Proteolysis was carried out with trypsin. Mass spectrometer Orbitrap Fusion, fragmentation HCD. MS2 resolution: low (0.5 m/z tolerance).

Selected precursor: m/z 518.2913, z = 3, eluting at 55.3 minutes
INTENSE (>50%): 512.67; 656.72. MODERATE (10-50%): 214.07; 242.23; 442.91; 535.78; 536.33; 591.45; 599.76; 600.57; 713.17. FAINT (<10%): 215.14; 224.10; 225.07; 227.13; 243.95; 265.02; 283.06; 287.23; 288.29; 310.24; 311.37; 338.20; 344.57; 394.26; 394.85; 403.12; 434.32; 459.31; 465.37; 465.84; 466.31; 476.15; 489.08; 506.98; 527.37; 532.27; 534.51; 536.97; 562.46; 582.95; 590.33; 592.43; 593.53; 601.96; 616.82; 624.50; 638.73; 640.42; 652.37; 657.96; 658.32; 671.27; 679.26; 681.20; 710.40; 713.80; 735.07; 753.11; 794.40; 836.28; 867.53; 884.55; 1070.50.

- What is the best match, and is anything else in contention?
  QLIQWPVREVER (secure, 99%)

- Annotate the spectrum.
  403.12 y3
442.91 y7^2+
1070.50 y8
535.78 y8^2+
599.76 y9^2+
656.72 y10^2+
713.17 y11^2+
242.23 b2
224.10 b2-H2O
338.20 b3-NH3
465.37 b4-H2O
652.37 b5-NH3
214.07 a2
512.67 precursor-H2O^3+

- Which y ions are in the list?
  y3, y7, y8, y9, y10 and y11.

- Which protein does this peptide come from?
  Beta-fructofuranosidase, insoluble isoenzyme CWINV1 (CWINV1, Q43866), residues 373 to 384 (shared; other genes: 4).